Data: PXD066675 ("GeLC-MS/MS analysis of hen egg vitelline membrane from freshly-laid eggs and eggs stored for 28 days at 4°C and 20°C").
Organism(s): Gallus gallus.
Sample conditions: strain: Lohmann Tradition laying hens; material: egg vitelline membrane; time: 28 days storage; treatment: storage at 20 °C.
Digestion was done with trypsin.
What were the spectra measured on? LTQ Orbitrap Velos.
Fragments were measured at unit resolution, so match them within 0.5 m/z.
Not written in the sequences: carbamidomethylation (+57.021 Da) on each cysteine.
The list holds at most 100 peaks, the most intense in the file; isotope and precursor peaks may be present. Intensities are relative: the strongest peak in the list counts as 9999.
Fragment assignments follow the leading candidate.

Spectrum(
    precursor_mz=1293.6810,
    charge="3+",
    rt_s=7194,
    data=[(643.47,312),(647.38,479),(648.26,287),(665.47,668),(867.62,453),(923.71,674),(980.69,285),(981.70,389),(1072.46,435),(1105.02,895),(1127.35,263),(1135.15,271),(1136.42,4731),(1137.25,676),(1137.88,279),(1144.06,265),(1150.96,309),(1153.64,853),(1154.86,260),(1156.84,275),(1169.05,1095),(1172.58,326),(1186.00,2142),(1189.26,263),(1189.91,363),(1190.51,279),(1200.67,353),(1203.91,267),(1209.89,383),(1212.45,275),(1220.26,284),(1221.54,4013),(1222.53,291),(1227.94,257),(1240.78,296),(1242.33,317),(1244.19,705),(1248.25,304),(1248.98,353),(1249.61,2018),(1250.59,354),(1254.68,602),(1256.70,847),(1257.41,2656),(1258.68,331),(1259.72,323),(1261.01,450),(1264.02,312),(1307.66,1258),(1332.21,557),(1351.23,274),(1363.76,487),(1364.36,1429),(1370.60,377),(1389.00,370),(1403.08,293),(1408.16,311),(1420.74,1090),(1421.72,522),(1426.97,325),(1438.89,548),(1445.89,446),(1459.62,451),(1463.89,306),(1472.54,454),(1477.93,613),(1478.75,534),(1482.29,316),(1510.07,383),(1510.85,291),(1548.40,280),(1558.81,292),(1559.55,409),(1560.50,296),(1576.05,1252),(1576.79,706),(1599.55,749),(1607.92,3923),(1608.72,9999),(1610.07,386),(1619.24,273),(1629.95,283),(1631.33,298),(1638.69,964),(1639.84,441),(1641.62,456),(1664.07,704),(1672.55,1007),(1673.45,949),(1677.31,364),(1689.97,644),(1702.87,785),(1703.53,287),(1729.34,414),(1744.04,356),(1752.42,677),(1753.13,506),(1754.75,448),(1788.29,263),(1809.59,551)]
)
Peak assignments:
1221.54: y10
1136.42: y19++
1186.00: y20++
1256.70: y22++
1307.66: y23++
1363.76: y24++
1477.93: y26++
1607.92: y28++
1672.55: y29++
1153.64: b10
1608.72: b15
1420.74: y25++ or b13-H2O
1222.53: y10 isotope
Top candidate: TASYLEPYDLLTAAVPITDTLYVM(ox)LKIEGQHQLR
Assignment confidence: high
Mods: oxidation on M24
Chemical formula: C176H280N42O54S
Calculated monoisotopic mass: 3878.0176 Da
Precursor error: +0.9 ppm
Share of listed intensity explained: 42%
Cleavages seen: 9 of 33
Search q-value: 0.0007